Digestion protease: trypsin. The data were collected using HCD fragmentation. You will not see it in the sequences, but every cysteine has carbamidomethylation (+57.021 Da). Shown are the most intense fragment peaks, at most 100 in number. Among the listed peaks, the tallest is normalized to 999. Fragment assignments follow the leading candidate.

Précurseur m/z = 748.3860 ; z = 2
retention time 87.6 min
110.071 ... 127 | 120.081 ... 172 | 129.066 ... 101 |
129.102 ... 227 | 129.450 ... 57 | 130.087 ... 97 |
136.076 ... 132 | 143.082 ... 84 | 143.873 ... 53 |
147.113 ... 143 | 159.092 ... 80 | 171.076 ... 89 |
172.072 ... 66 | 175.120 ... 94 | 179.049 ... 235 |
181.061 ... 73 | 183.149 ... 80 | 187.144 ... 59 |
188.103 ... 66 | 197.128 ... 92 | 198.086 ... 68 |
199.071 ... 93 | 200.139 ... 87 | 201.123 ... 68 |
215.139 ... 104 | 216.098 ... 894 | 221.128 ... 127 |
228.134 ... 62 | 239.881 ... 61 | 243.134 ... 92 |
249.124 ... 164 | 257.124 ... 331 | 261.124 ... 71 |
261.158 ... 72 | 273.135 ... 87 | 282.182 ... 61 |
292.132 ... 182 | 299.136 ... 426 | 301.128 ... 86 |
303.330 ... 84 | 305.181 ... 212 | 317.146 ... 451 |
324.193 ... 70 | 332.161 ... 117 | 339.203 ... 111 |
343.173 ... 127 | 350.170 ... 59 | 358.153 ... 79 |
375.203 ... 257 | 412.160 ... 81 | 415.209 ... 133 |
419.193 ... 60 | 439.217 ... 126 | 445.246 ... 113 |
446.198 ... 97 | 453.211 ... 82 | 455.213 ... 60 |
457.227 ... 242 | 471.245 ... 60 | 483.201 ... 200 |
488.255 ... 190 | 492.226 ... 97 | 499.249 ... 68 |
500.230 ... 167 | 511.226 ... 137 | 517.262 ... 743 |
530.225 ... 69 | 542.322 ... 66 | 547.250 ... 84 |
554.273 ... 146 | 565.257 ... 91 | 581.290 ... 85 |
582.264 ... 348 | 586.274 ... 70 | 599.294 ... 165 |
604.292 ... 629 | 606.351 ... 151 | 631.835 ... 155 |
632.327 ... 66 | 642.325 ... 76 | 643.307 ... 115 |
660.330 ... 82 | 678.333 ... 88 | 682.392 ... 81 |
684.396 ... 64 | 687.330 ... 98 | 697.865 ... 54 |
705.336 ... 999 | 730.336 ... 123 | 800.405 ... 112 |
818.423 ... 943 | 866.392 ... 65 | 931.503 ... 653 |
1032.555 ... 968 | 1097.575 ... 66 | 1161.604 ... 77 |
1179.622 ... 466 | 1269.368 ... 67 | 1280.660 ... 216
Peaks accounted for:
ion	m/z
y1	147.113
y3	305.181
y5	517.262
y6	604.292
y7	705.336
y8	818.423
y9	931.503
y10	1032.555
y11	1179.622
y12	1280.660
y13 2+	697.865
b2	216.098
b3	317.146
b5	565.257
y1-H2O	129.102
y1-NH3	130.087
y2-H2O	200.139
y2-NH3	201.123
y5-H2O	499.249
y5-NH3	500.230
y6-H2O	586.274
y7-H2O	687.330
y8-H2O	800.405
y11-H2O	1161.604
y12-H2O 2+	631.835
y12-NH3 2+	632.327
b2-H2O	198.086
b2-NH3	199.071
b3-H2O	299.136
b4-H2O	446.198
b5-H2O	547.250
b6-H2O	660.330
a2	188.103
int TL-CO	187.144
int TL-H2O	197.128
int TL	215.139
int TF-CO	221.128
int TF	249.124
int TFT-H2O	332.161
int TFT	350.170
immonium F	120.081
Peptide: TNTFTLLTSPDSAK
Estimated confidence: 0.99
Elemental formula: C65H106N16O24; Precursor error: +0.6 ppm; Matched intensity: 62%; Cleavages seen: 11 of 13; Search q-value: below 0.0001; Residues the ladder does not order: P10-D11, S12-A13